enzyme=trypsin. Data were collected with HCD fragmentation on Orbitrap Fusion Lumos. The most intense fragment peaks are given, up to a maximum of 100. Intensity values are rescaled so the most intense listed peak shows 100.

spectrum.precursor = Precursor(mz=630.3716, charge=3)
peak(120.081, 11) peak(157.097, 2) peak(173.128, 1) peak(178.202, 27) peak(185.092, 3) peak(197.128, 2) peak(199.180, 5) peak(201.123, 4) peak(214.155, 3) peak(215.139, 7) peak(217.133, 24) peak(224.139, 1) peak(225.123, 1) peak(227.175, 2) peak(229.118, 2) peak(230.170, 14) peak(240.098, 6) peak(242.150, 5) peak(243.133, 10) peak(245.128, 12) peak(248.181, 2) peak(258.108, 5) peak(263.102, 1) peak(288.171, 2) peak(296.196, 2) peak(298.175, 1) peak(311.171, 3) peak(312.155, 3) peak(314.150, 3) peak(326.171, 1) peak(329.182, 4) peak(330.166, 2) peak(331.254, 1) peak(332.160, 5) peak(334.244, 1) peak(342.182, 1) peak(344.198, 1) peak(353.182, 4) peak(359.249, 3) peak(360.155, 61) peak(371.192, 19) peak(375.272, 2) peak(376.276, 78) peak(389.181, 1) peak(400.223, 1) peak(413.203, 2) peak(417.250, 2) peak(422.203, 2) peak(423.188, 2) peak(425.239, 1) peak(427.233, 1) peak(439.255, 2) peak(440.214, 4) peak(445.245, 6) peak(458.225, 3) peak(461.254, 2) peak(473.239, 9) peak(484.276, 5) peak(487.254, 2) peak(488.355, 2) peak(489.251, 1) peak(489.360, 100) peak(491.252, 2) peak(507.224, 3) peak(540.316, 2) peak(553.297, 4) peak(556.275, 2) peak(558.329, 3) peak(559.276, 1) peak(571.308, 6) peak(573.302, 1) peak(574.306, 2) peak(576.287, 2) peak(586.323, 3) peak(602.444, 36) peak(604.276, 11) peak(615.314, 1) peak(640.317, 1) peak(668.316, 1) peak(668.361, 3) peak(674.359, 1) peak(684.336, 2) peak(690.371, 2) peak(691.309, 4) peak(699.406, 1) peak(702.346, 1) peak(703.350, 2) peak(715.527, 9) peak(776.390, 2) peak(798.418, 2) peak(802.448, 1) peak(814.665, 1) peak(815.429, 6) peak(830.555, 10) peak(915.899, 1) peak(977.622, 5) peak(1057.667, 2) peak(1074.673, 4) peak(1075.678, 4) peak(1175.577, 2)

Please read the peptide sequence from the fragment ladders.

The 3+ precursor ion, m/z 630.3716, has neutral mass 1888.093 Da.

y-ion series, C-terminus onward, starting at 19.018 (water plus a proton):
y1 376.276: +357.258 = K(+229.16)
y2 489.360: +113.084 = L/I
y3 602.444: +113.084 = L/I
y4 715.527: +113.083 = L/I
y5 830.555: +115.028 = D
y6 977.622: +147.067 = F
y7 1074.673: +97.051 = P
Whole peptide (MH+) minus the last y ion: 814.43 = an open gap

From a start of one proton (1.007), the b ions read from the N-terminal end:
b2 243.133: +242.126 = a gap that may be E + L/I (this step gives no order)
b3 371.192: +128.059 = Q
b4 484.276: +113.084 = L/I
b5 571.308: +87.032 = S
b6 668.361: +97.053 = P
b7 815.429: +147.068 = F

These singly charged ions give only part of the sequence: [gap 242.126]QLSPFPFDLLLK[TMT6plex]. Mass does not tell L from I, so L stands for either.

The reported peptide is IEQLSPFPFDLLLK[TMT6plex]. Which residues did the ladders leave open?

Gap 242.126 -> IE (242.127)
Whole peptide: calculated 1888.091 Da, measured 1888.093.

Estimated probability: 99%
Marked peaks: 376.276 y1; 489.360 y2; 602.444 y3; 715.527 y4; 830.555 y5; 977.622 y6; 1074.673 y7; 243.133 b2; 371.192 b3; 484.276 b4; 571.308 b5; 668.361 b6; 815.429 b7; 359.249 y1-NH3; 225.123 b2-H2O; 353.182 b3-H2O; 553.297 b5-H2O; 215.139 a2; 157.097 int. SP-CO; 173.128 int. LS-CO; 185.092 int. SP; 199.180 int. LL-CO; 201.123 int. LS; 214.155 int. QL-CO; 217.133 int. PF-CO; 227.175 int. LL; 229.118 int. DL; 240.098 int. EQ-H2O; 242.150 int. QL; 245.128 int. PF; 258.108 int. EQ; 263.102 int. FD; 298.175 int. LSP; 311.171 int. QLS-H2O; 314.150 int. SPF-H2O; 329.182 int. QLS; 332.160 int. SPF; 342.182 int. PFP; 360.155 int. PFD; 445.245 int. LSPF; 458.225 int. EQLS; 473.239 int. PFDL; 489.251 int. PFPF; 507.224 int. FPFD; 586.323 int. PFDLL; 604.276 int. PFPFD; 699.406 int. PFDLLL; 120.081 imm. F; 230.170 tag ion; 1075.678 y7 isotope